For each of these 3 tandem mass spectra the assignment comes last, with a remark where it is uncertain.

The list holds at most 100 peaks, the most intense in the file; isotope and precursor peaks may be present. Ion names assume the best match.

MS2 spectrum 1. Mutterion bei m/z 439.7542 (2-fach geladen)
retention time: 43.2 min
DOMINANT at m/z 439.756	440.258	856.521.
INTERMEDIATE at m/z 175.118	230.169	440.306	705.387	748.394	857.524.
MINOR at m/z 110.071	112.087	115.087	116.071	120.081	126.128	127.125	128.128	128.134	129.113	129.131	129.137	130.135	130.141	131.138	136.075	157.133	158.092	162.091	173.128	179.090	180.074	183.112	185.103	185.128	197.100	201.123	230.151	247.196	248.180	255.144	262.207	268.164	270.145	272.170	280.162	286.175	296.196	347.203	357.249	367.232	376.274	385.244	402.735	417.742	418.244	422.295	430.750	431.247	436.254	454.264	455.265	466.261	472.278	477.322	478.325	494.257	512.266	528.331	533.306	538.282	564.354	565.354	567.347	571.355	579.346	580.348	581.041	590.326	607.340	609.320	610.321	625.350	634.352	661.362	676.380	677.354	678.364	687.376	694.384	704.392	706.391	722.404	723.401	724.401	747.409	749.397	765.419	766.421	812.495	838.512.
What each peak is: -
Peptide: unassigned

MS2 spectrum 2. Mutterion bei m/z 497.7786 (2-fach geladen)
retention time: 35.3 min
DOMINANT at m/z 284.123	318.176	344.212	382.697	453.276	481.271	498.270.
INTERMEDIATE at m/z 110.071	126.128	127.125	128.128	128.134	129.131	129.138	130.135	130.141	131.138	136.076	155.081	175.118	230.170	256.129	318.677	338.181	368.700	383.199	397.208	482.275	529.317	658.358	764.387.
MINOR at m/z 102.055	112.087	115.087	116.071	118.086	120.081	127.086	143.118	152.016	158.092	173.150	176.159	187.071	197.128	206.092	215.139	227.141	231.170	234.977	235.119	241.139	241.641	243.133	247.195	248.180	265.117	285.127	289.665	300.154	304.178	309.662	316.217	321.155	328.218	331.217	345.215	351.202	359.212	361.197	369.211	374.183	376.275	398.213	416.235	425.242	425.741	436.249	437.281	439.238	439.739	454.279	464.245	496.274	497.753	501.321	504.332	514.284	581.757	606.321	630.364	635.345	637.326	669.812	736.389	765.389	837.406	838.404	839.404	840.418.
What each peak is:
y1 +V: 118.086
y2 +I: 231.170
y5 +PGE: 514.284
b1 +[+229.1629]-N: 344.212
b2 +H: 481.271
b4 +PG: 635.345
b4^2: 318.176
b5 +E: 764.387
b5^2: 382.697
b6^2 +I: 439.238
b2-NH3: 464.245
b4-NH3^2: 309.662
b5-NH3^2: 374.183
a1: 316.217
a2: 453.276
a5: 736.389
PG-CO internal: 127.086
PG internal: 155.081
GE internal: 187.071
EI-CO internal: 215.139
HP internal: 235.119
EI internal: 243.133
PGE internal: 284.123
GEI internal: 300.154
PGEI internal: 397.208
immonium E: 102.055
immonium H: 110.071
whole tag: 230.170
tag reporter: 126.128
tag reporter: 127.125
tag reporter: 128.128
tag reporter: 128.134
tag reporter: 129.131
tag reporter: 129.138
tag reporter: 130.135
tag reporter: 130.141
tag reporter: 131.138
PGE internal iso1: 285.127
b4^2 iso1: 318.677
b1 iso1: 345.215
b5^2 iso1: 383.199
PGEI internal iso1: 398.213
b6^2 iso1: 439.739
a2 iso1: 454.279
b2 iso1: 482.275
b5 iso1: 765.389
Peptide: [+229.1629]-NHPGEIV
Posterior probability: 0.40

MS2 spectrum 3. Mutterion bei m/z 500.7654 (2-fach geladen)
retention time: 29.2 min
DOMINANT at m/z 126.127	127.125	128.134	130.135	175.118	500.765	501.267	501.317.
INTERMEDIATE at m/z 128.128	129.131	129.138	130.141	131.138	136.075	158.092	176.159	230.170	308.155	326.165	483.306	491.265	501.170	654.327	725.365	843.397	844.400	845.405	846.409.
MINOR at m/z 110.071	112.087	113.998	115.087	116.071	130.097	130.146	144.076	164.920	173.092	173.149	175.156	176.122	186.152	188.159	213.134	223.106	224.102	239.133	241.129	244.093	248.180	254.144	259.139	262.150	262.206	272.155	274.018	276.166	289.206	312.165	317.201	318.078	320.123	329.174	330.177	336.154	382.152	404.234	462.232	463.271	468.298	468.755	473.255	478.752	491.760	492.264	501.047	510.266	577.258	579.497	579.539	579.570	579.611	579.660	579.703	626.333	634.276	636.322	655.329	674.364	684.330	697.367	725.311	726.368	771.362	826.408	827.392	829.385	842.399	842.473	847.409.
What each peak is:
y1 +R: 175.118
y2 +T: 276.166
y4 +YA: 510.266
y6 +SS: 684.330
b1 +[+229.1629]-S: 317.201
b2 +S: 404.234
b3 +S: 491.265
b4 +Y: 654.327
b5 +A: 725.365
b6 +T: 826.408
y1-NH3: 158.092
y2-NH3: 259.139
y3-NH3: 330.177
b3-H2O: 473.255
b4-H2O: 636.322
a1: 289.206
a3: 463.271
a4: 626.333
a5: 697.367
p-H2O^2: 491.760
p^2: 500.765
AT internal: 173.092
YAT internal: 336.154
immonium R-NH3: 112.087
immonium Y: 136.075
whole tag: 230.170
tag reporter: 126.127
tag reporter: 127.125
tag reporter: 128.128
tag reporter: 128.134
tag reporter: 129.131
tag reporter: 129.138
tag reporter: 130.135
tag reporter: 130.141
tag reporter: 130.146
tag reporter: 131.138
y1 iso1: 176.122
b3 iso1: 492.264
p^2 iso1: 501.267
b4 iso1: 655.329
b5 iso1: 726.368
Peptide: [+229.1629]-SSSYATR
Posterior probability: 0.75

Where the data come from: Species of origin: Mus musculus. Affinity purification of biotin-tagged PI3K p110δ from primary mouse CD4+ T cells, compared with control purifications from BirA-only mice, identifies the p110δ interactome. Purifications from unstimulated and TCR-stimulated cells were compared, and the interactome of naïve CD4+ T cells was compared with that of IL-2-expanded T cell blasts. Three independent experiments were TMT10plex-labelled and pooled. Sample conditions: material: CD4+ T cell blasts; extract: streptavidin affinity purification; mixed: p110δ-AviTag vs control pull-down, unstimulated vs TCR-stimulated. Proteins were subjected to digestion with trypsin. Peptides were fragmented with HCD and the spectra were recorded on Q Exactive Plus.